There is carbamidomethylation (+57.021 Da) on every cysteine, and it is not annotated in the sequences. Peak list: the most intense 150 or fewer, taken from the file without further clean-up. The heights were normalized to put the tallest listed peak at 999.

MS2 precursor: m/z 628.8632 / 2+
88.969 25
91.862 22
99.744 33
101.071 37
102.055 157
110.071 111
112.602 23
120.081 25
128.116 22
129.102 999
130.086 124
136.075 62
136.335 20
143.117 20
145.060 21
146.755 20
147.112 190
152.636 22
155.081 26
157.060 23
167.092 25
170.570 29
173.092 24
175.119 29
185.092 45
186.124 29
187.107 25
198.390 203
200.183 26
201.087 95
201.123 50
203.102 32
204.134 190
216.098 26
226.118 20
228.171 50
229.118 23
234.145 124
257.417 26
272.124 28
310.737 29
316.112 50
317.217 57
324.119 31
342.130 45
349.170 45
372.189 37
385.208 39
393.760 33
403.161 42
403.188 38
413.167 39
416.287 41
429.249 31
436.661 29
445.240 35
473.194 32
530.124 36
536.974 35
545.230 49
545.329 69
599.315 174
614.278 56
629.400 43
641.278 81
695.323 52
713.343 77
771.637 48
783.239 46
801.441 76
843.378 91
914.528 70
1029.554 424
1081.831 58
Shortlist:
* VKDLQQEVIGK [99%]
Molecular formula: C55H97N15O18
Precursor error: -1.4 ppm
Cleavages seen: 8 of 10
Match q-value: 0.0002
Order not shown by the fragments: V1-K2
What each peak is: imm. Q 101.071 | imm. E 102.055 | y1-H2O 129.102 | y1-NH3 130.086 | y1 147.112 | y2-H2O 186.124 | y2-NH3 187.107 | y2 204.134 | b2 228.171 | y3 317.217 | y4 416.287 | y5 545.329 | y7 801.441 | y8 914.528 | y9 1029.554

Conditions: Sample from Schistosoma mansoni. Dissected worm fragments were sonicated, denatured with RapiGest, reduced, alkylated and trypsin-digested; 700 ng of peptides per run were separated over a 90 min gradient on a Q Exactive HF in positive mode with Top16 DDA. Conditions of this sample: material: esophageal fragment of adult worm; time: adult, 45 days after mouse infection. The proteins were cleaved with trypsin. Instrument | Q Exactive HF.